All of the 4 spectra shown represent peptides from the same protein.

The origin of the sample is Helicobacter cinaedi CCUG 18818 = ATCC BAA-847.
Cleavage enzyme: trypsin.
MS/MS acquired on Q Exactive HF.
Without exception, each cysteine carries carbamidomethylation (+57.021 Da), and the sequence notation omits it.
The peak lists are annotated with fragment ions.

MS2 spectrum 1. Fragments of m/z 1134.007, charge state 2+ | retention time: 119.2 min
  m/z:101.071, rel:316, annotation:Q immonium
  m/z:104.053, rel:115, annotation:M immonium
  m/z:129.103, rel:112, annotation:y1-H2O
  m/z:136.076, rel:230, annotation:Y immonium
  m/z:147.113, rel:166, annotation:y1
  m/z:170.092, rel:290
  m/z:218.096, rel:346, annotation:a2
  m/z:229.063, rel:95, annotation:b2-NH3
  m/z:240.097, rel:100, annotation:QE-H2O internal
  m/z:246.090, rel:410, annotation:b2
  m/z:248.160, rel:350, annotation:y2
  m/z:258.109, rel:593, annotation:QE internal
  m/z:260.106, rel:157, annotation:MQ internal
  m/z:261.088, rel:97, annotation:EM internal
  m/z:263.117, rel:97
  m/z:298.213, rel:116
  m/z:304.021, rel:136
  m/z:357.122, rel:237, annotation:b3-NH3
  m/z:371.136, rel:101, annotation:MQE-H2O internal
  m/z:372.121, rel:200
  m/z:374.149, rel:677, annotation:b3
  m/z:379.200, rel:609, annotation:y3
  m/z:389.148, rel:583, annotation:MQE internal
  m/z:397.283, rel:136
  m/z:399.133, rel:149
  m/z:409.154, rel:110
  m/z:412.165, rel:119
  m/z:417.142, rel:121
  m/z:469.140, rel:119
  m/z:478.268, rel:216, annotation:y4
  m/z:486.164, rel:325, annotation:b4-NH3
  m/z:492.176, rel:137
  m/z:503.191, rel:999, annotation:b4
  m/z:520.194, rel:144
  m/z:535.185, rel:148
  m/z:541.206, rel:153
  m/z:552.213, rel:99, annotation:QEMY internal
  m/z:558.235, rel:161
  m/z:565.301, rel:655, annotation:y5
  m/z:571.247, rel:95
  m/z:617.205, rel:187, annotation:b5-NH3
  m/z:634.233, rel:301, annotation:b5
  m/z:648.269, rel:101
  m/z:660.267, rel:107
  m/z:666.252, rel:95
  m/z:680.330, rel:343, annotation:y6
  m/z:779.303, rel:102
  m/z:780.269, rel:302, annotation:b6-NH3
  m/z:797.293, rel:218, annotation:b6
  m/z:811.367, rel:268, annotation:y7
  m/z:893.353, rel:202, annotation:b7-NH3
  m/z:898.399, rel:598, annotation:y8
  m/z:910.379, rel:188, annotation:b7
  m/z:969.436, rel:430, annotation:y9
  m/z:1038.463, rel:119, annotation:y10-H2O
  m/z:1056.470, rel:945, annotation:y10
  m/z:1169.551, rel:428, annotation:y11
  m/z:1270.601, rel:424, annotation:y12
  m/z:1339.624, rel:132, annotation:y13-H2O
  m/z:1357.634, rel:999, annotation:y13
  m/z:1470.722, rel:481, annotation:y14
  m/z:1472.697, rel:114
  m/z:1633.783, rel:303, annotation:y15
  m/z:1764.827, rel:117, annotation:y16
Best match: NMQEMYLSTLSASMDSVMTK (confidence 99%)

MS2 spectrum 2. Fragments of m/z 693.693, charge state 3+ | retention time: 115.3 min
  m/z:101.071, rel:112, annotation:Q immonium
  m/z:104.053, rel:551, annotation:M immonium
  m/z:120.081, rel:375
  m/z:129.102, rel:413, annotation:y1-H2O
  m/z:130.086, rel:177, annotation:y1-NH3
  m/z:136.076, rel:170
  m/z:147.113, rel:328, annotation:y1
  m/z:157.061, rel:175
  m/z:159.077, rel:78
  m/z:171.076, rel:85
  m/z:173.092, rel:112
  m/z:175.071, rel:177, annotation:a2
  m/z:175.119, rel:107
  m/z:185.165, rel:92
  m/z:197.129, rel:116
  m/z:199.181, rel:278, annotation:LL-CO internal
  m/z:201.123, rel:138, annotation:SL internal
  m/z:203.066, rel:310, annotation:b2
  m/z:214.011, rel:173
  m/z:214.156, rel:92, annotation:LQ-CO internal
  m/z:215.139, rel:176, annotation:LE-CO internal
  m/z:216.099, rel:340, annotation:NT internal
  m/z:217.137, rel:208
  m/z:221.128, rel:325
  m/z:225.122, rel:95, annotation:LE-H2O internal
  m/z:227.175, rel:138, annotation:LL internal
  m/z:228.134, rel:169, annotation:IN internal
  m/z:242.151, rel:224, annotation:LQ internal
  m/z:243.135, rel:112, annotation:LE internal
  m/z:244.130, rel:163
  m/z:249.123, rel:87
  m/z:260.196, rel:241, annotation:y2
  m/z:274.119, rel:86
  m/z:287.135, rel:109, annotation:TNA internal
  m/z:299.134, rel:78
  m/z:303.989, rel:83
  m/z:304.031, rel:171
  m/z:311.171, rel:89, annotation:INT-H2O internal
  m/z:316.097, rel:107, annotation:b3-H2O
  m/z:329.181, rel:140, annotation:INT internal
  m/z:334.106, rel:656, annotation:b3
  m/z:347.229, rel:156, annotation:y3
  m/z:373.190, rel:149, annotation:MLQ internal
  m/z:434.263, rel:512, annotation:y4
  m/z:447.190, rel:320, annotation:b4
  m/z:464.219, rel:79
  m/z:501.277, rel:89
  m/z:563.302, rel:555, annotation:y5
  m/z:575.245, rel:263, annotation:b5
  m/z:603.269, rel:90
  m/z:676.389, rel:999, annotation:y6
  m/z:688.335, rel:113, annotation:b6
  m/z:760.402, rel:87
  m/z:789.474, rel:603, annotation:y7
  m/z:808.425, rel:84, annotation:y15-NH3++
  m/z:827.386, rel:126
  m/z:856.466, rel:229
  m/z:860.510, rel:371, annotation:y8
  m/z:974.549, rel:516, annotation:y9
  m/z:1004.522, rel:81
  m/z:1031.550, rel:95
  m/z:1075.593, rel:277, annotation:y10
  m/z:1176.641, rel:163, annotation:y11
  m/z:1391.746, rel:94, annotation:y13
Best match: SDMLQINTTTNALLESSLK (confidence 99%)

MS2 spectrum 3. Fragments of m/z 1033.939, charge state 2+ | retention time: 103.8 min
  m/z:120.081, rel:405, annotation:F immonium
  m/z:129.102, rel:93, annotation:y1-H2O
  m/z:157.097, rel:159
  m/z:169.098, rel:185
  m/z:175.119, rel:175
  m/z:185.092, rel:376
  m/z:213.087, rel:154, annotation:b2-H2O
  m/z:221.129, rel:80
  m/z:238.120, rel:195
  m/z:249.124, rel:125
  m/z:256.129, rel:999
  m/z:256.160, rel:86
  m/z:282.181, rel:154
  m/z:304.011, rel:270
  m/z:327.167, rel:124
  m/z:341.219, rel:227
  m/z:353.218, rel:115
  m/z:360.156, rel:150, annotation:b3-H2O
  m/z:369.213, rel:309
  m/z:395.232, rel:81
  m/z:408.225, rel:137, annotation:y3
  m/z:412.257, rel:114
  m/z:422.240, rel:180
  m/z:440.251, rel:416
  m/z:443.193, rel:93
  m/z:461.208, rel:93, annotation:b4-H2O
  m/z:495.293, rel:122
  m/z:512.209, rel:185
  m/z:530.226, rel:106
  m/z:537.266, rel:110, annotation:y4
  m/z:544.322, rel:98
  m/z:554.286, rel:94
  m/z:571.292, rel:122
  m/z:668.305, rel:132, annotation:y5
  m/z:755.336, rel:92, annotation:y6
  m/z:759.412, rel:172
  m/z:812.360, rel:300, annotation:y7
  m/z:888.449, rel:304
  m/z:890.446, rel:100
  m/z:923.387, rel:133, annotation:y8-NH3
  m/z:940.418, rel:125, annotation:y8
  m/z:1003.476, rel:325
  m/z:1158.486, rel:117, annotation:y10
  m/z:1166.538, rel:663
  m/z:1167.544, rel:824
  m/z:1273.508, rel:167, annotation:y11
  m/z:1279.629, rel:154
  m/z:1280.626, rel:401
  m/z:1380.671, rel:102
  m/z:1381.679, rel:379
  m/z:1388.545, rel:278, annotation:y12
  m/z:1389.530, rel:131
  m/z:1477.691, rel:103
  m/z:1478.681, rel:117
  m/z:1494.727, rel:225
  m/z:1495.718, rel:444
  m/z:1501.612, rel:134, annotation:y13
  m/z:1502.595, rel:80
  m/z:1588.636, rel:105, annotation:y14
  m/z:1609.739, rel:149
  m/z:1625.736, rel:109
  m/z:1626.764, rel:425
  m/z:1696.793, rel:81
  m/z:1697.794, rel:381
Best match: ETFTSLDDSMQGSMENFK (confidence 99%)
Probable co-eluting peptide: SPALAMNTIYDETNAANLR [z=2] - 175.119 -> y1; 185.092 -> b2; 256.129 -> b3; 369.213 -> b4; 440.251 -> b5; 544.322 -> y5; 571.292 -> b6; 759.412 -> y7; 888.449 -> y8; 1003.476 -> y9; 1166.538 -> y10; 1279.629 -> y11; 1380.671 -> y12; 1696.793 -> y15

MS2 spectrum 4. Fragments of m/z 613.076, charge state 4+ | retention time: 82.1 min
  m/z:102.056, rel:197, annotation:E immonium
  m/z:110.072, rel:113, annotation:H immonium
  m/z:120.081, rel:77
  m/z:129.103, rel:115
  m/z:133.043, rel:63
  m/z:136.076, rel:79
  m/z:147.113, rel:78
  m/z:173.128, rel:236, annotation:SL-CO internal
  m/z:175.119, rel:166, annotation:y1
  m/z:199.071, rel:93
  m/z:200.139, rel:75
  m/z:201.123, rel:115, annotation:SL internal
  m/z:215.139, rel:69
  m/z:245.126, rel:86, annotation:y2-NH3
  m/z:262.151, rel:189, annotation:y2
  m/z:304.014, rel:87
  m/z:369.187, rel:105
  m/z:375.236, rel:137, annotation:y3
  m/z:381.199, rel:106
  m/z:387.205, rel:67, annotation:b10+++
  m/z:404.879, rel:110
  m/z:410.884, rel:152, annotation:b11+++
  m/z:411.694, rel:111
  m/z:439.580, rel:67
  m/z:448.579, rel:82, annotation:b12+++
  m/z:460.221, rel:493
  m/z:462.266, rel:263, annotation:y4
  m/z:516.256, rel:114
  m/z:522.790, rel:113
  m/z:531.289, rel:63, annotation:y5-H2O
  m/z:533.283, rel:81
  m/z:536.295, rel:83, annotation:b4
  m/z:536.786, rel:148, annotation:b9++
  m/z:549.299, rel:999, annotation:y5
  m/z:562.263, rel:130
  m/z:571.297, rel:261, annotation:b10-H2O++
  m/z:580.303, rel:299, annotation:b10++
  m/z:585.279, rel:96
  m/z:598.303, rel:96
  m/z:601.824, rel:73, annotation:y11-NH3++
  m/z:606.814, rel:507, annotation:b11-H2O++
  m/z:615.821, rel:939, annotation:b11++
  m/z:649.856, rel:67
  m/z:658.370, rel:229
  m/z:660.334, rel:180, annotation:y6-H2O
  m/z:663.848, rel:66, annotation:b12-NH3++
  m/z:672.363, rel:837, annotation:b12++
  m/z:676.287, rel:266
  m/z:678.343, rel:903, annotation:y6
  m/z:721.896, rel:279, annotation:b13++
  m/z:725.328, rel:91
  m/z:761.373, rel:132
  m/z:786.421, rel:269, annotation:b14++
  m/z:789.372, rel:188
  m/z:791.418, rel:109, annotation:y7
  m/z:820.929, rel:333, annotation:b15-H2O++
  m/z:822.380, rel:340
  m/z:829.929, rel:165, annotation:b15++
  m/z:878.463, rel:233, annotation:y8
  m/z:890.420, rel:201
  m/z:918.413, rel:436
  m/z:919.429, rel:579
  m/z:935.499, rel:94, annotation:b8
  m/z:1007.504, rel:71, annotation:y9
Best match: LREHIATNHSAIVESLESSLSR (confidence 99%)

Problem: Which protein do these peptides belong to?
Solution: MotA/TolQ/ExbB proton channel domain-containing protein (HCBAA847_1200, A0AAI8MNA7).

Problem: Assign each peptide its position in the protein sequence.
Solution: SDMLQINTTTNALLESSLK (142-160), LREHIATNHSAIVESLESSLSR (432-453), NMQEMYLSTLSASMDSVMTK (471-490), ETFTSLDDSMQGSMENFK (609-626).

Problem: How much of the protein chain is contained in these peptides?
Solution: Of the 644 residues in the protein, the peptides cover 79, or 12%.